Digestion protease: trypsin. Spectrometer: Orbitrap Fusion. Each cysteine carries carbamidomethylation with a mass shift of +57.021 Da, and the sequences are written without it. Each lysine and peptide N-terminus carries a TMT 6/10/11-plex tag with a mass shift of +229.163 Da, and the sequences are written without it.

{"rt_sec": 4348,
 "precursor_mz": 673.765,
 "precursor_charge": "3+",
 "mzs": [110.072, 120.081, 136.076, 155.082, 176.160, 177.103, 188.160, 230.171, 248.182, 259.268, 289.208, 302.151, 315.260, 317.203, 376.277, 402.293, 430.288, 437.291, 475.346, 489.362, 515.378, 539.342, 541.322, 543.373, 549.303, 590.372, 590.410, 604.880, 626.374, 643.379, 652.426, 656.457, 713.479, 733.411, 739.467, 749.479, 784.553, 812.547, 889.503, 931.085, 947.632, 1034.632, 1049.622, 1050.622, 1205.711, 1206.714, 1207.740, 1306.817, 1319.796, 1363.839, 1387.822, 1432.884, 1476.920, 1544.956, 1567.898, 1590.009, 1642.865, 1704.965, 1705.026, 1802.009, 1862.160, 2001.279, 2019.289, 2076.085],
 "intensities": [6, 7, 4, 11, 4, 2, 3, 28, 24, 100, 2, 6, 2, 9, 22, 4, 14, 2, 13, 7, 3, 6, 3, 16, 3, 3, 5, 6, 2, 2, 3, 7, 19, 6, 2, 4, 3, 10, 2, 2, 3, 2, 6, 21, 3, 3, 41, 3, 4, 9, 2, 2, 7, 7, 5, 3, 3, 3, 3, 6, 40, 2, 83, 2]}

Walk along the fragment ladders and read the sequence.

Precursor m/z 673.765 at 3+ works out to 2018.273 Da neutral mass.

Beginning at water plus a proton (19.018), read the y ions from the C-terminus:
y1 376.277: +357.259 = K(+229.16)
y2 475.346: +99.069 = V
y3 590.372: +115.026 = D
y4 947.632: +357.260 = K(+229.16)
y6 1207.740: +260.108 = a gap that could be L/I + M(+15.99), or P + Y
y7 1306.817: +99.077 = V
y8 1363.839: +57.022 = G
y9 1476.920: +113.081 = L/I
y10 1590.009: +113.089 = L/I
Remaining mass between the last y ion and MH+: 429.27 = a gap that could be L/I + S, or T + V, after taking off the terminal +229.16

b-ion ladder, read starting at the N-terminus, from a single proton (1.007):
b1 317.203: +316.196 = S with the terminal +229.16
b2 430.288: +113.085 = L/I
b3 543.373: +113.085 = L/I
b4 656.457: +113.084 = L/I
b5 713.479: +57.022 = G
b6 812.547: +99.068 = V
b(n) 1544.956: +732.409 = a stretch that the mass alone does not identify
Last b ion to MH+ minus water: 456.31 = a gap that could be K(+229.16) + V

Sequence with mass gaps: SLLLGV<gap 260.108>KDVK. L stands for leucine or isoleucine, which have the same mass.

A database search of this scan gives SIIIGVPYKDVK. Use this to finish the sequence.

PY accounts for the 260.108 gap (calc. 260.116).
Total: 2018.275 Da calculated, 2018.273 Da from the precursor.

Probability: 99%
Labelled peaks:
136.08  Imm-Y
230.17  cleaved tag
289.21  a1
317.20  b1
376.28  y1
402.29  a2
430.29  b2
475.35  y2
515.38  a3
543.37  b3
590.37  y3
656.46  b4
713.48  b5
733.41  int. PYKD
784.55  a6
812.55  b6
947.63  y4
1207.74  y6
1306.82  y7
1363.84  y8
1476.92  y9
1544.96  b10
1590.01  y10
2019.29  p